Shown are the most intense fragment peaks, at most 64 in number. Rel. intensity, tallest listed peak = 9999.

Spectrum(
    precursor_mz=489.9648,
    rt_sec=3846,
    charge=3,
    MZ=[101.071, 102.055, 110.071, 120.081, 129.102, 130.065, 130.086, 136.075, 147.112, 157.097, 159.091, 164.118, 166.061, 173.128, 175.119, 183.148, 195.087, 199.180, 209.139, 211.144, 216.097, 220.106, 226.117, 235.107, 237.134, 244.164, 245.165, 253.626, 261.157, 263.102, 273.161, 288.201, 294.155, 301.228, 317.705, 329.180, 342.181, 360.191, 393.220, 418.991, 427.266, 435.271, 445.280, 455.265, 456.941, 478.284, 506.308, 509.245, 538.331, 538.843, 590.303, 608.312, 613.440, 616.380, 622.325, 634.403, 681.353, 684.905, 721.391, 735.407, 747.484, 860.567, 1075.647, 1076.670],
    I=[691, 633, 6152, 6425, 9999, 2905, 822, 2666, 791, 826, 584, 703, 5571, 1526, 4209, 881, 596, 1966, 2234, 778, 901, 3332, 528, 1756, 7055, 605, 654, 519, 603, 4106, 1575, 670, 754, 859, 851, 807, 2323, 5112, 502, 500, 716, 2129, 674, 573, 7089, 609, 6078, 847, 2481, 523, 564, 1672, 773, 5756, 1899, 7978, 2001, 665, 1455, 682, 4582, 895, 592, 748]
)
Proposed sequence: VHGVSQLIKAFLR
Estimated confidence: high, 99%
Alternative assignments: none in contention
Modified residues: none
Formula: C68H114N20O16
Monoisotopic mass: 1466.8722 Da
Precursor error: +0.3 ppm
Share of listed intensity explained: 62%
Backbone bonds with an ion: 11 of 12
Taxon: Homo sapiens
Measured neutral mass: 1466.873 Da
Stretches of unproven order: S5-Q6
Ion assignments: 101.07 (Q immonium) | 110.07 (H immonium) | 120.08 (F immonium) | 129.10 (internal GV-CO) | 157.10 (internal GV) | 175.12 (y1) | 195.09 (internal HG) | 209.14 (a2) | 216.10 (internal SQ) | 237.13 (b2) | 261.16 (internal FL) | 288.20 (y2) | 294.16 (b3) | 317.71 (y5++) | 329.18 (internal SQL) | 393.22 (b4) | 435.27 (y3) | 456.94 (y12+++) | 506.31 (y4) | 538.33 (y9++) | 590.30 (b6-H2O) | 608.31 (b6) | 616.38 (y11++) | 634.40 (y5) | 684.91 (y12++) | 721.39 (b7) | 747.48 (y6) | 860.57 (y7) | 1075.65 (y9)

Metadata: The sample was taken from Homo sapiens. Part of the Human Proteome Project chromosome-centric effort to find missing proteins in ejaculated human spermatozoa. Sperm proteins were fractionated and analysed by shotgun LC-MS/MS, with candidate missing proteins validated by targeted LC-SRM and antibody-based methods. Experimental condition: material: ejaculated spermatozoa. Digestion protease: trypsin. Ion dissociation was performed by HCD.